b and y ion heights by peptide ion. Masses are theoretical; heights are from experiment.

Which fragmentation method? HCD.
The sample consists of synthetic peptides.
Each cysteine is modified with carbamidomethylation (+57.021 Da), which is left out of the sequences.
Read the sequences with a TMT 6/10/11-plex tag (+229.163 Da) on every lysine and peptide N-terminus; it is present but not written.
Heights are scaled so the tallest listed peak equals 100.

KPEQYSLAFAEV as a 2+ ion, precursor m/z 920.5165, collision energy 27
247.129, 2.0 y2; 318.166, 2.0 y3; 465.234, 2.0 y4; 536.271, 1.0 y5; 587.428, 12.0 b1
596.342, 14.0 b6++; 652.884, 35.0 b7++; 688.403, 100.0 b8++; 761.937, 72.0 b9++; 797.456, 65.0 b10++
813.523, 2.0 b3; 861.977, 64.0 b11++; 941.582, 2.0 b4; 1104.645, 2.0 b5; 1191.677, 2.0 b6
1253.605, 2.0 y11; 1304.761, 5.0 b7; 1375.799, 6.0 b8; 1522.867, 2.0 b9; 1593.904, 1.0 b10

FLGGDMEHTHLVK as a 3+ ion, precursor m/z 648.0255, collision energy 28
363.247, 51.0 y4++; 376.276, 45.0 y1; 377.239, 10.0 b1; 413.771, 32.0 y5++; 475.344, 100.0 y2
482.301, 31.0 y6++; 490.323, 7.0 b2; 546.822, 4.0 y7++; 547.344, 3.0 b3; 558.771, 45.0 b8++
588.428, 80.0 y3; 609.295, 72.0 b9++; 612.342, 51.0 y8++; 677.824, 56.0 b10++; 698.366, 3.0 y10++
719.393, 41.0 b5; 725.487, 58.0 y4; 726.877, 8.0 y11++; 734.366, 45.0 b11++; 783.419, 9.0 y12++
783.900, 21.0 b12++; 826.535, 17.0 y5; 850.433, 6.0 b6; 963.594, 2.0 y6; 979.476, 33.0 b7
1116.535, 11.0 b8; 1217.582, 9.0 b9

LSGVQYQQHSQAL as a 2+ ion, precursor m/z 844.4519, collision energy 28
331.198, 3.0 y3; 343.254, 7.0 b1; 418.230, 3.0 y4; 430.286, 3.0 b2; 555.289, 19.0 y5
586.376, 9.0 b4; 635.841, 38.0 b9++; 679.357, 48.0 b10++; 683.347, 4.0 y6; 714.435, 11.0 b5
743.386, 70.0 b11++; 778.905, 100.0 b12++; 877.498, 13.0 b6; 974.469, 4.0 y8; 1005.557, 19.0 b7
1102.528, 3.0 y9; 1133.615, 32.0 b8; 1270.674, 7.0 b9; 1345.650, 3.0 y12

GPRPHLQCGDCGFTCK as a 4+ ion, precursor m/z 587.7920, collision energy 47
268.657, 11.0 y2++; 270.676, 3.0 b3++; 287.192, 13.0 b1; 319.181, 3.0 y3++; 339.205, 7.0 b7+++
376.276, 100.0 y1; 387.732, 49.0 b5++; 444.274, 38.0 b6++; 508.304, 54.0 b7++; 536.306, 85.0 y2
540.346, 7.0 b3; 588.319, 20.0 b8++; 616.830, 17.0 b9++; 637.354, 54.0 y3; 674.343, 69.0 b10++
754.358, 6.0 b11++; 774.457, 6.0 b5; 782.869, 6.0 b12++; 784.422, 4.0 y4; 841.444, 3.0 y5
887.541, 7.0 b6; 1015.600, 3.0 b7; 1173.523, 3.0 y8; 1347.679, 2.0 b10

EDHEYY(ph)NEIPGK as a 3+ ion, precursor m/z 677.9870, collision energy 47
265.679, 9.0 y3++; 306.153, 58.0 b3++; 359.213, 9.0 b1; 370.674, 80.0 b4++; 376.276, 34.0 y1
433.297, 47.0 y2; 452.206, 25.0 b5++; 474.240, 79.0 b2; 530.350, 100.0 y3; 573.721, 13.0 b6++
611.299, 48.0 b3; 630.742, 6.0 b7++; 643.434, 4.0 y4; 740.341, 34.0 b4; 903.405, 5.0 b5

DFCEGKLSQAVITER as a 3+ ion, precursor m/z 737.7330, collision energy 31
175.119, 87.5 y1; 345.197, 37.5 b1; 598.313, 50.0 b6++; 654.855, 37.5 b7++; 688.399, 12.5 y6
698.371, 25.0 b8++; 715.930, 75.0 y11++; 762.400, 37.5 b9++; 781.339, 25.0 b4; 797.919, 75.0 b10++
816.457, 12.5 y7; 847.453, 100.0 b11++; 860.467, 25.0 y13++; 903.489, 37.5 y8; 903.995, 50.0 b12++
934.001, 62.5 y14++; 954.519, 25.0 b13++; 1016.573, 12.5 y9; 1019.040, 75.0 b14++

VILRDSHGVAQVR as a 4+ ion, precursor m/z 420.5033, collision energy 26
175.119, 7.5 y1; 237.145, 4.5 y4++; 274.187, 7.5 y2; 286.679, 3.0 y5++; 315.190, 1.5 y6++
329.239, 3.0 b1; 350.880, 41.8 b7+++; 356.258, 1.5 b4++; 369.887, 55.2 b8+++; 383.720, 1.5 y7++
402.246, 22.4 y3; 402.910, 17.9 b9+++; 413.771, 32.8 b5++; 426.589, 10.4 b10+++; 427.236, 14.9 y8++
442.323, 3.0 b2; 457.287, 9.0 b6++; 469.275, 4.5 b11+++; 473.283, 100.0 y4; 525.817, 28.4 b7++
554.327, 65.7 b8++; 572.352, 11.9 y5; 603.861, 7.5 b9++; 629.373, 20.9 y6; 639.380, 4.5 b10++
703.409, 1.5 b11++

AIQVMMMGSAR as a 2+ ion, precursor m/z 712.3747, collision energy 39
175.119, 82.0 y1; 246.156, 8.0 y2; 301.207, 100.0 b1; 333.188, 4.0 y3; 390.210, 15.0 y4
414.291, 48.0 b2; 521.250, 13.0 y5; 542.350, 71.0 b3; 641.418, 58.0 b4; 652.291, 13.0 y6
772.459, 59.0 b5; 783.331, 25.0 y7; 882.399, 23.0 y8; 903.499, 34.0 b6; 1010.458, 41.0 y9
1034.540, 7.0 b7; 1091.561, 5.0 b8; 1123.542, 38.0 y10

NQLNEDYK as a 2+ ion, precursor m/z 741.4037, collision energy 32
344.213, 25.0 b1; 376.276, 40.0 y1; 472.272, 40.0 b2; 539.339, 100.0 y2; 585.356, 27.0 b3
654.366, 19.0 y3; 699.399, 16.0 b4; 783.409, 11.0 y4; 828.441, 15.0 b5; 897.452, 39.0 y5
943.468, 100.0 b6; 1010.536, 27.0 y6; 1106.532, 9.0 b7; 1138.594, 12.0 y7

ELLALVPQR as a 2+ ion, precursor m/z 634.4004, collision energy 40
175.119, 71.0 y1; 303.178, 3.0 y2; 359.213, 72.0 b1; 400.230, 50.0 y3; 472.297, 46.0 b2
499.299, 14.0 y4; 585.381, 47.0 b3; 612.383, 15.0 y5; 656.418, 100.0 b4; 683.420, 27.0 y6
769.502, 77.0 b5; 796.504, 22.0 y7; 868.570, 32.0 b6; 909.588, 27.0 y8

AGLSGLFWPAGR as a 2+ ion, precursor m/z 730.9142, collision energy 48
175.119, 51.0 y1; 232.140, 12.0 y2; 301.207, 36.0 b1; 303.178, 4.0 y3; 358.229, 50.0 b2
400.230, 46.0 y4; 471.313, 31.0 b3; 558.345, 32.0 b4; 586.310, 14.0 y5; 615.366, 100.0 b5
728.450, 58.0 b6; 733.378, 5.0 y6; 846.462, 2.0 y7; 875.519, 15.0 b7; 903.484, 5.0 y8
990.516, 5.0 y9; 1160.621, 5.0 y11

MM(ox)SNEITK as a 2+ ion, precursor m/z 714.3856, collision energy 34
361.211, 100.0 b1; 376.276, 84.0 y1; 477.323, 78.0 y2; 508.246, 21.0 b2; 590.407, 60.0 y3
595.278, 7.0 b3; 709.321, 10.0 b4; 719.450, 25.0 y4; 833.493, 24.0 y5; 838.364, 22.0 b5
920.525, 34.0 y6; 951.448, 14.0 b6; 1052.495, 7.0 b7; 1067.560, 9.0 y7